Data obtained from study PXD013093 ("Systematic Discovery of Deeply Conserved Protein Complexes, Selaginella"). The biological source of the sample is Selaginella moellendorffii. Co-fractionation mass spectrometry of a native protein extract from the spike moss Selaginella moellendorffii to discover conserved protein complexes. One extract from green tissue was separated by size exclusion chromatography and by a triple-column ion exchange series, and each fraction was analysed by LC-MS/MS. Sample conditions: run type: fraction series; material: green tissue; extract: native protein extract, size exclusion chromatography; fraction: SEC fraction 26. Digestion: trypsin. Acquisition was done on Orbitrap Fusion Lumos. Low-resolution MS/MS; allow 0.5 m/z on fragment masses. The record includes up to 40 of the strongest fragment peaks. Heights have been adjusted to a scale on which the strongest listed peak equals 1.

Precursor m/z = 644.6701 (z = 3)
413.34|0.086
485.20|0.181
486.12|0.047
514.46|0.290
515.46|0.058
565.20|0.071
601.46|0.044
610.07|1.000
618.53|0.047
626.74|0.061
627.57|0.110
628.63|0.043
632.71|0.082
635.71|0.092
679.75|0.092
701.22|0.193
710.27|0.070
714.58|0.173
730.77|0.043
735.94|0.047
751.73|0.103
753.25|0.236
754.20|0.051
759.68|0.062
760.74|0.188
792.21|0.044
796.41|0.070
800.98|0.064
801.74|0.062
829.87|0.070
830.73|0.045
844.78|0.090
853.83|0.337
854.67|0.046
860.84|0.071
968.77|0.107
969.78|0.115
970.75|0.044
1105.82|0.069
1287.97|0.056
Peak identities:
- y4, 413.34
- y5 +T, 514.46
- y6 +I, 627.57
- y7 +S, 714.58
- y15++, 853.83
- b5, 618.53
- b9, 1105.82
- b10++ +L, 610.07
- b12++ +SI, 710.27
- b13++ +T, 760.74
- b15++ +VT, 860.84
- y15-H2O++, 844.78
- b12-H2O++, 701.22
- b13-H2O++, 751.73
- y5 13C, 515.46
- y6 13C, 628.63
Best candidate: LIDLYKDDELSITVTGH
ID confidence: 99%
Calculated mass: 1930.9888 Da | Precursor error: -0.2 ppm | Share of listed intensity explained: 62% | Bonds covered: 8 of 16 | Termini: one end was not made by the enzyme | Order not shown by the fragments: D3-Y5, K6-E9, V14-T15, G16-H17